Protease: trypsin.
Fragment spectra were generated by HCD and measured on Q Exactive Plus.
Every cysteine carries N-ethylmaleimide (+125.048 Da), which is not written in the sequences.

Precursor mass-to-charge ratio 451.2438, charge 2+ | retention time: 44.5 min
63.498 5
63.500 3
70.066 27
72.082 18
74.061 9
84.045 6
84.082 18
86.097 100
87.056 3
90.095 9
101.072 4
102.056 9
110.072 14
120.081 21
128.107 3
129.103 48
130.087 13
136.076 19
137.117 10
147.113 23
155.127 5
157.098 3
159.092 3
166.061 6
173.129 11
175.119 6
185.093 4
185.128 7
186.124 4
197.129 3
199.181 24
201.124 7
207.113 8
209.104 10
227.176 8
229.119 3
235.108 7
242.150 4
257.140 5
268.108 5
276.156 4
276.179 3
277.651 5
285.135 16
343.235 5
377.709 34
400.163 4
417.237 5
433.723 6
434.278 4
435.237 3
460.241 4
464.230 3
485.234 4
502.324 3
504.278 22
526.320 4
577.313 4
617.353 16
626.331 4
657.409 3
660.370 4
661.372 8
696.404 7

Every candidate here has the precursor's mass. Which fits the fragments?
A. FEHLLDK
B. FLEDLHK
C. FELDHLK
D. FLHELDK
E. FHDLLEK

E; FHDLLEK. Count the b and y ions that match: 2 for A, 2 for B, 2 for C, 2 for D and 8 for E.

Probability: 99%
Peak labels:
84.045 E-H2O immonium
84.082 K-NH3 immonium
86.097 L/I immonium
102.056 E immonium
110.072 H immonium
120.081 F immonium
129.103 y1-H2O
130.087 y1-NH3
147.113 y1
257.140 a2
276.156 y2
285.135 b2
377.709 y6²⁺
400.163 b3
502.324 y4
617.353 y5
626.331 b5